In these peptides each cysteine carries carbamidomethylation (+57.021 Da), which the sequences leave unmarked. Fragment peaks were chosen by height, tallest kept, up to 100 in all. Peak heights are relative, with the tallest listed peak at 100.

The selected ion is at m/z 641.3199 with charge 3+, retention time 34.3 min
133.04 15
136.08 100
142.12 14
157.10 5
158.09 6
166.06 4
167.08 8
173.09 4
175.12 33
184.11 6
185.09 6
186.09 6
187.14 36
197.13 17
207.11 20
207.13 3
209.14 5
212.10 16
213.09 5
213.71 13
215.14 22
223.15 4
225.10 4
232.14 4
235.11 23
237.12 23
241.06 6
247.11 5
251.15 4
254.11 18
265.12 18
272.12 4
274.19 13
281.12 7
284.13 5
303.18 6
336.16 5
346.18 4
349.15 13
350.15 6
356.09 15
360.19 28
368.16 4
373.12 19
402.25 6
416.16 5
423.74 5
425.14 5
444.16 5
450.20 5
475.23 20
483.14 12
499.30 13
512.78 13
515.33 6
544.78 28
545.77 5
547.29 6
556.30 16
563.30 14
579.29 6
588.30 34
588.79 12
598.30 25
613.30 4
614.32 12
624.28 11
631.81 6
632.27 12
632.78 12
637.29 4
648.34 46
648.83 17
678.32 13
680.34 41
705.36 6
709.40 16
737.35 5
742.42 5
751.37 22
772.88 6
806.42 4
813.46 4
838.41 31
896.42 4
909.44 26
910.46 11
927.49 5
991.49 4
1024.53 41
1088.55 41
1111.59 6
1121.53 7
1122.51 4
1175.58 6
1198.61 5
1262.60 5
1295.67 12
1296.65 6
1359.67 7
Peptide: ITYANPSSPNAKDM(ox)LGAR (almost certain)
Mods: oxidation on M14; Elemental formula: C81H132N24O28S; Calculated monoisotopic mass: 1920.9364 Da; Mass error: +0.8 ppm; Intensity explained: 42%; Backbone bonds with an ion: 12 of 17; Measured neutral mass: 1920.938 Da; Order taken from the database: I1-T2, N5-P6, N10-A11, M14-L15, G16-A17
Matched peaks:
136.08: imm(Y)
1088.55: y10
187.14: a2
588.30: y11²⁺
175.12: y1
360.19: b3-H2O
544.78: y10²⁺
215.14: b2
254.11: internal-PSS-H2O
197.13: b2-H2O
556.30: y11-CH4SO²⁺
563.30: y5
678.32: y6
499.30: y5-CH4SO
512.78: y10-CH4SO²⁺
349.15: internal-YAN
1295.67: y13-CH4SO
1175.58: y11
631.81: y12²⁺
303.18: y3
1111.59: y11-CH4SO
772.88: y15²⁺
158.09: y1-NH3
579.29: y11-H2O²⁺
705.36: y14-CH4SO²⁺
336.16: internal-TYA
1262.60: y12
737.35: y14²⁺
1198.61: y12-CH4SO
742.42: y7-CH4SO
813.46: y8-CH4SO
272.12: internal-PSS
806.42: y7
991.49: y9
896.42: y17-NH3²⁺

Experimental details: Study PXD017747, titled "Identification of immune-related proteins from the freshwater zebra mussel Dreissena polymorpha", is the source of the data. Organism of origin: Dreissena polymorpha. Digestion: trypsin. Tandem mass spectra were obtained on Q Exactive HF.